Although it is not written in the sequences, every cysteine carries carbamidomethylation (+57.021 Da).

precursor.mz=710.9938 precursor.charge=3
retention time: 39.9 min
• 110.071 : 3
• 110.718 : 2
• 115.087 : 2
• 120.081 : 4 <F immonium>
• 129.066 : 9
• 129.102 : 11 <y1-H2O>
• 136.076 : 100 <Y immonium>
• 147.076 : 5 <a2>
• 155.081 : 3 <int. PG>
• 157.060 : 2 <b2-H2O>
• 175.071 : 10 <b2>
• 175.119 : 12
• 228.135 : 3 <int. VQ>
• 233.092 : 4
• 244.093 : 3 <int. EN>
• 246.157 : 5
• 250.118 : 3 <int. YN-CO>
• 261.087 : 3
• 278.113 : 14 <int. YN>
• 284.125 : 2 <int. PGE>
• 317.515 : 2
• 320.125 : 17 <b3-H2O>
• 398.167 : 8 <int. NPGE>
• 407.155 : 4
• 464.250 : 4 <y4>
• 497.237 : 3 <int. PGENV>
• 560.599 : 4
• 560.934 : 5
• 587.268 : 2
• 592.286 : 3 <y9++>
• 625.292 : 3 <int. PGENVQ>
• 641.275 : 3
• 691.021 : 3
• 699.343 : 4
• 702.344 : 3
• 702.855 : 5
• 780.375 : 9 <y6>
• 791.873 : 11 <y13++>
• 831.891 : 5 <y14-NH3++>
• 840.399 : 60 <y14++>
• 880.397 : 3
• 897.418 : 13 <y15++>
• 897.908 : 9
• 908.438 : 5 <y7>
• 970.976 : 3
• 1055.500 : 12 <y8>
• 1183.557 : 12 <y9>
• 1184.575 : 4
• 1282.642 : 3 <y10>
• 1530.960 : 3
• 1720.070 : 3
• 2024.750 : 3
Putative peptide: SSYNPGENVQFQCRPGYK
Confidence: 99%
Monoisotopic mass: 2129.9589 Da | Mass error: +0.3 ppm | Matched intensity: 76% | Backbone bonds with an ion: 10 of 17 | Species: Felis catus | Measured neutral mass: 2129.960 Da | Residues the ladder does not order: G6-N8, C13-R14, P15-K18

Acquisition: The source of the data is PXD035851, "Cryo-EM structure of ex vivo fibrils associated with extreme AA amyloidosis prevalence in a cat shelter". Source species: Felis catus. The sample: strain: domestic short hair; material: kidney; health: AA amyloidosis with renal failure; setting: animal shelter. The proteins underwent trypsin digestion. The instrument was Q Exactive, and the fragmentation method was HCD.